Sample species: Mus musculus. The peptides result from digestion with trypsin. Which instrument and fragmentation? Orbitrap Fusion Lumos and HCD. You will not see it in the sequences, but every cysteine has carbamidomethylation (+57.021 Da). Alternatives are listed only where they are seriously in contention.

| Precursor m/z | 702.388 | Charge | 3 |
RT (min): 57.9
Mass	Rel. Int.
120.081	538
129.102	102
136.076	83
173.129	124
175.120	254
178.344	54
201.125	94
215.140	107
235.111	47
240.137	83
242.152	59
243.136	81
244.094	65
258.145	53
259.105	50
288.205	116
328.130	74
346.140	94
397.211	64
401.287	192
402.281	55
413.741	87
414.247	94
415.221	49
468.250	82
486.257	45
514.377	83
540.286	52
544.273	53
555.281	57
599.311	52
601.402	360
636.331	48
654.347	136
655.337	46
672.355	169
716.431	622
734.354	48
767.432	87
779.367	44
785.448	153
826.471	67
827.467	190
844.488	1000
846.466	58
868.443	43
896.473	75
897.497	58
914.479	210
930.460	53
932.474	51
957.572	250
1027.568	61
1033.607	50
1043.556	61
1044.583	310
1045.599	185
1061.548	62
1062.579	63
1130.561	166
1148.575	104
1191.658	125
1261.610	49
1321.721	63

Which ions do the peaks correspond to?
175.120: y(1) +R; 288.205: y(2) +I; 401.287: y(3) +L; 514.377: y(4) +L; 601.402: y(5) +S; 716.431: y(6) +D; 844.488: y(7) +Q; 957.572: y(8) +I; 1191.658: y(10) +FS; 258.145: b(2) +EK; 486.257: b(4) +LD; 672.355: b(6) +SV; 785.448: b(7) +I; 914.479: b(8) +E; 1061.548: b(9) +F; 1148.575: b(10) +S; 826.471: y(7)-H2O; 827.467: y(7)-NH3; 413.741: y(7)-H2O(2+); 1027.568: y(9)-NH3; 240.137: b(2)-H2O; 468.250: b(4)-H2O; 555.281: b(5)-H2O; 654.347: b(6)-H2O; 655.337: b(6)-NH3; 767.432: b(7)-H2O; 896.473: b(8)-H2O; 1043.556: b(9)-H2O; 1130.561: b(10)-H2O; 173.129: internal SI-CO; 201.125: internal SI; 215.140: internal IE-CO; 242.152: internal IQ; 243.136: internal IE; 244.094: internal QD; 415.221: internal LDSV; 120.081: Imm-F

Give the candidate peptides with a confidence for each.
EKLDSVIEFSIQDSLLIR (99%)

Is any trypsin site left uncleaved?
1 (after K2).

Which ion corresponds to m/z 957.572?
The peak at m/z 957.572 belongs to y(8), i.e. the last 8 residues (IQDSLLIR), charge 1+.

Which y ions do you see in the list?
y1, y2, y3, y4, y5, y6, y7, y8 and y10.